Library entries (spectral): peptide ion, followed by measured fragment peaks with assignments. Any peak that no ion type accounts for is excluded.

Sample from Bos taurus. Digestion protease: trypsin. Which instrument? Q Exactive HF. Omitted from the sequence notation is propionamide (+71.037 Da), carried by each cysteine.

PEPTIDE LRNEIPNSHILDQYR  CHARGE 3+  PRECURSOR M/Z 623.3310
136.076; 35.7 = imm(Y)
175.119; 73.8 = y(1)
466.238; 34.3 = y(3)
513.275; 18.2 = b(4)
531.275; 21.3 = b(9) 2+
581.266; 26.6 = y(4)
587.816; 20.8 = b(10) 2+
617.659; 20.6 = prec-NH3 3+
626.356; 34.6 = b(5)
694.349; 100.0 = y(5)
807.428; 54.5 = y(6)
924.478; 44.6 = b(8)
Confidence: 99%

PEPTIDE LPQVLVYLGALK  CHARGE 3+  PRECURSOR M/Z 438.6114
101.071; 17.7 = imm(Q)
129.102; 30.7 = y(1)-H2O
130.086; 11.5 = y(1)-NH3
136.075; 100.0 = imm(Y)
147.113; 32.3 = y(1)
226.118; 26.7 = int. PQ
242.149; 15.7 = int. LGA
260.197; 22.5 = y(2)
325.187; 38.7 = int. PQV
339.200; 9.8 = b(3)
388.254; 79.2 = y(4)
501.337; 34.0 = y(5)
523.359; 14.2 = a(5)
551.352; 29.0 = b(5)
650.419; 21.4 = b(6)
664.397; 37.1 = y(6)
Confidence: 99%

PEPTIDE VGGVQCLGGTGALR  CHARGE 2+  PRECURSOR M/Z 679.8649
129.102; 24.5 = a(2)
175.119; 16.2 = y(1)
214.119; 39.9 = b(3)
342.176; 20.2 = int. GGVQ
514.770; 27.0 = y(10)-H2O 2+
574.335; 27.5 = y(6)
631.353; 100.0 = y(7)
744.435; 62.1 = y(8)
918.479; 96.9 = y(9)
1046.542; 46.6 = y(10)
Confidence: 99%

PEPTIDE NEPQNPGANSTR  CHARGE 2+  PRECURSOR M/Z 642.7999
102.055; 5.4 = imm(E)
175.119; 3.7 = y(1)
198.123; 7.4 = int. PQ-CO
216.098; 27.4 = a(2)
226.082; 16.3 = b(2)-H2O
226.119; 51.2 = int. PQ
243.109; 5.3 = int. QN
244.093; 16.7 = b(2)
340.161; 43.5 = int. PQN
341.150; 3.9 = b(3)
351.680; 5.6 = y(7) 2+
477.244; 4.7 = y(4)
512.255; 3.9 = y(10)-H2O 2+
512.743; 15.2 = y(10)-NH3 2+
521.257; 81.8 = y(10) 2+
548.279; 4.0 = y(5)
605.297; 8.1 = y(6)
702.351; 100.0 = y(7)
816.392; 50.6 = y(8)
927.441; 3.5 = y(9)-NH3
944.454; 8.0 = y(9)
1041.505; 48.4 = y(10)
Confidence: 99%